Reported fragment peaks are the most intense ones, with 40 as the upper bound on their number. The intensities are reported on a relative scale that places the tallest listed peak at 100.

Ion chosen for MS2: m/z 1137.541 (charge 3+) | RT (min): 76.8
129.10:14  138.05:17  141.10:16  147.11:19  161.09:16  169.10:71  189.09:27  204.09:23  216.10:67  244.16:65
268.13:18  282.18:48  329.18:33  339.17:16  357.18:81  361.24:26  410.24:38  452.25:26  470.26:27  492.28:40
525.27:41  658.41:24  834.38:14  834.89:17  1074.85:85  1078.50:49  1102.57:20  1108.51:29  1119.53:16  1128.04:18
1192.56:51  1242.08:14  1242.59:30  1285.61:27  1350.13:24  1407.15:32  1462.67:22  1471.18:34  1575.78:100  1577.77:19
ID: STPAIQDQSVEVSSNTGEETSKQETVADFTPK
Chance of being right: 90%
PTMs: none
Molecular formula: C142H228N38O59
Monoisotopic mass: 3409.6009 Da
Intensity explained: 76%
Cleavages seen: 12 of 31
Protein match: Pre-mRNA-processing factor 40 homolog A (PRPF40A, O75400)
Protein positions: 344-375
Protein's organism: Homo sapiens
Residues whose order the peaks leave open: S1-T2, P3-A4, D7-Q8, S13-D28, F29-T30
Annotation:
129.10:14[y1-H2O]  138.05:17[n/a]  141.10:16[PA-CO internal]  147.11:19[y1]  161.09:16[a2]  169.10:71[PA internal]  189.09:27[b2]  204.09:23[n/a]  216.10:67[QS internal]  244.16:65[y2]
268.13:18[b3-H2O]  282.18:48[PAI internal]  329.18:33[a4]  339.17:16[b4-H2O]  357.18:81[b4]  361.24:26[n/a]  410.24:38[PAIQ internal]  452.25:26[b5-H2O]  470.26:27[b5]  492.28:40[y4]
525.27:41[PAIQD internal]  658.41:24[n/a]  834.38:14[n/a]  834.89:17[n/a]  1074.85:85[y30+++]  1078.50:49[y20++]  1102.57:20[n/a]  1108.51:29[n/a]  1119.53:16[n/a]  1128.04:18[y21++]
1192.56:51[y22++]  1242.08:14[y23++]  1242.59:30[y23++ M+1]  1285.61:27[y24++]  1350.13:24[n/a]  1407.15:32[y26++]  1462.67:22[y27-NH3++]  1471.18:34[y27++]  1575.78:100[n/a]  1577.77:19[n/a]

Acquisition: The sample was obtained from Homo sapiens. MS/MS fragmentation: HCD.